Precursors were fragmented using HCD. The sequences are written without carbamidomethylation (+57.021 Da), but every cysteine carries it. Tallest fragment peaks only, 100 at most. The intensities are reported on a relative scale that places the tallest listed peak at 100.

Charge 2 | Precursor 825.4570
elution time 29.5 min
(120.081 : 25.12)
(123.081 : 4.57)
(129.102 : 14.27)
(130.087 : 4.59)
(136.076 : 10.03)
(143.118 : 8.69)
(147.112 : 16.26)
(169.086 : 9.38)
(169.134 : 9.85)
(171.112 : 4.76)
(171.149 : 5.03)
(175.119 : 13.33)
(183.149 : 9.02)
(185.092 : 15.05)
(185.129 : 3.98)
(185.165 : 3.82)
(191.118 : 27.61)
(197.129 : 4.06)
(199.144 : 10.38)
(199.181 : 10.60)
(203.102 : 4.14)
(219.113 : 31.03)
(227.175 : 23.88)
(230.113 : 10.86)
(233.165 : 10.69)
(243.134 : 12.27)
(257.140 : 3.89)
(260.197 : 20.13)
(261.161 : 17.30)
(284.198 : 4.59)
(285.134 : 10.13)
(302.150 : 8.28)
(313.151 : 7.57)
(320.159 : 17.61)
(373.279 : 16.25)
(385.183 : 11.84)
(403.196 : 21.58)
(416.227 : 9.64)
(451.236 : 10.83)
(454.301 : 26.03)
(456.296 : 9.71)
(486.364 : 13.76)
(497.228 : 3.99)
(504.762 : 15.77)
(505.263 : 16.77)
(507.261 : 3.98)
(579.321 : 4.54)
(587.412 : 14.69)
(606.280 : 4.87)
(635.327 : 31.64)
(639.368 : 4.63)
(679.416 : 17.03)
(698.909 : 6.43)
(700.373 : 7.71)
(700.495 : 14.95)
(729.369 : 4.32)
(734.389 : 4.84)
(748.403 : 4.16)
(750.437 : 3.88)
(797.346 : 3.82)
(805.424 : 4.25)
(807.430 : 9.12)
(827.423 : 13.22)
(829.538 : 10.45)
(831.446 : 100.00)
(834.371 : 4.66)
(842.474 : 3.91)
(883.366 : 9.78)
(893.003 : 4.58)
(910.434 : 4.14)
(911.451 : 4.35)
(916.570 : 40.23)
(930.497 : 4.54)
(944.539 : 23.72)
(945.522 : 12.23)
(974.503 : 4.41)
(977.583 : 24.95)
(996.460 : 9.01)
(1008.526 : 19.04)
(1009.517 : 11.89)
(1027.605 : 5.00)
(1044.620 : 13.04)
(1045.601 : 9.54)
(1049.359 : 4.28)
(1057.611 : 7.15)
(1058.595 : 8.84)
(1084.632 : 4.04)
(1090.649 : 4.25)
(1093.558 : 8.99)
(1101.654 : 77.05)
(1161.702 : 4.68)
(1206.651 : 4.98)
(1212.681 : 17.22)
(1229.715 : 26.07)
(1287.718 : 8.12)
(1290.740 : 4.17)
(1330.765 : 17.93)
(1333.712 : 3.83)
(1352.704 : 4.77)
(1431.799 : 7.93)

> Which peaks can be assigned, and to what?
147.112 (y1 +K), 260.197 (y2 +L), 373.279 (y3 +L), 486.364 (y4 +L), 587.412 (y5 +T), 700.495 (y6 +L), 829.538 (y7 +E), 916.570 (y8 +S), 1044.620 (y9 +Q), 1101.654 (y10 +G), 1229.715 (y11 +Q), 1330.765 (y12 +T), 1431.799 (y13 +T), 219.113 (b2 +AF), 320.159 (b3 +T), 606.280 (b6 +TQG), 129.102 (y1-H2O), 130.087 (y1-NH3), 1027.605 (y9-NH3), 1084.632 (y10-NH3), 1212.681 (y11-NH3), 302.150 (b3-H2O), 403.196 (b4-H2O), 191.118 (a2), 120.081 (immonium F)

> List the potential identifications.
AFTTQGQSELTLLLK [99%]

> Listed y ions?
y1, y2, y3, y4, y5, y6, y7, y8, y9, y10, y11, y12 and y13.

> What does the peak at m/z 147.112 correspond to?
It is y1 at m/z 147.112: the last residue (K), charge 1+.

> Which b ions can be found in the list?
b2, b3 and b6.